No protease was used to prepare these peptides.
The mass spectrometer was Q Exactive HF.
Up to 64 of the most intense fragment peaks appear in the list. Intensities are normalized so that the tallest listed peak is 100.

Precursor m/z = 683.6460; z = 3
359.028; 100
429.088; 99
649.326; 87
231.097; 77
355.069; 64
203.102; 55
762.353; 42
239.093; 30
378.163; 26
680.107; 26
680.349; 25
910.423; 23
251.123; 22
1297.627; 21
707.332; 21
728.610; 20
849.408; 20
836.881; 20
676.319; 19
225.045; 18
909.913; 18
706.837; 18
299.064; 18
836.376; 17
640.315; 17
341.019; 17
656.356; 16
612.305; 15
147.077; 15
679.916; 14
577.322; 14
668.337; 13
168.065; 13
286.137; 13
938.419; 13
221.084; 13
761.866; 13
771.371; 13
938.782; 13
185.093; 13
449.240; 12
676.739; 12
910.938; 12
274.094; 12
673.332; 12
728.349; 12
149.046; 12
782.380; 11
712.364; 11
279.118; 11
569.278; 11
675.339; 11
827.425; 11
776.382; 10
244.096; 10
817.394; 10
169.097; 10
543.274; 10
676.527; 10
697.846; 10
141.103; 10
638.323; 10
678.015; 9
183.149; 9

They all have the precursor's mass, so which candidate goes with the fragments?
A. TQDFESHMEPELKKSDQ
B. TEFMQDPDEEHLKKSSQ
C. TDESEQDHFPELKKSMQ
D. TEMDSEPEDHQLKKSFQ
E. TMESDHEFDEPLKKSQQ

B, i.e. TEFMQDPDEEHLKKSSQ.

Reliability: 0.99
Annotation:
147.08 → y1+
203.10 → a2+
231.10 → b2+
378.16 → b3+
449.24 → y4+
543.27 → y9++
577.32 → y5+
640.32 → y11-H2O++
649.33 → y11++
697.85 → y12-H2O++
706.84 → y12++
707.33 → y12++ iso1
761.87 → y13-H2O++
762.35 → y13-NH3++
836.38 → y14++
836.88 → y14++ iso1
909.91 → y15++
910.42 → y15++ iso1
910.94 → y15++ iso2
1297.63 → y11+